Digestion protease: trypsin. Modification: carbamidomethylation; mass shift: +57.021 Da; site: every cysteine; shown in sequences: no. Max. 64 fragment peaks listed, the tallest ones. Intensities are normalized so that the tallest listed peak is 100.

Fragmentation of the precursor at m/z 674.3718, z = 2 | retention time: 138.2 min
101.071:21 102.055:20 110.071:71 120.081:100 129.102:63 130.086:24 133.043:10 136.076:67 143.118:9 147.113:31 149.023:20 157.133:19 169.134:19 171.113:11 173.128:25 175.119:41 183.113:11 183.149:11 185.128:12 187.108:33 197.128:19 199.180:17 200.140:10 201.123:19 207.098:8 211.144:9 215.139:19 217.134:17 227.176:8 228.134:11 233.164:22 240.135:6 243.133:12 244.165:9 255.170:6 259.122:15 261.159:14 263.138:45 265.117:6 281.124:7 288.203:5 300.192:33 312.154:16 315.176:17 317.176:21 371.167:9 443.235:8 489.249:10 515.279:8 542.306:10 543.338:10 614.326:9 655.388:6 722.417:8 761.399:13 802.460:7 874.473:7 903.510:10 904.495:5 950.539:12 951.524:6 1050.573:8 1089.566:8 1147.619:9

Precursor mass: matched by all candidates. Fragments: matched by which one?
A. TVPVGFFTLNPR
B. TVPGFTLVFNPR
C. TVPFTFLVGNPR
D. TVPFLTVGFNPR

TVPFTFLVGNPR, option C. In terms of matched b and y ions, the counts are 4 for A, 4 for B, 9 for C and 5 for D.

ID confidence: near certain
Matched peaks: Imm-F at 120.081; a2 at 173.128; y1 at 175.119; b2-H2O at 183.113; b2 at 201.123; y4 at 443.235; y5 at 542.306; y6 at 655.388; y7 at 802.460; y8 at 903.510; y9 at 1050.573; y10 at 1147.619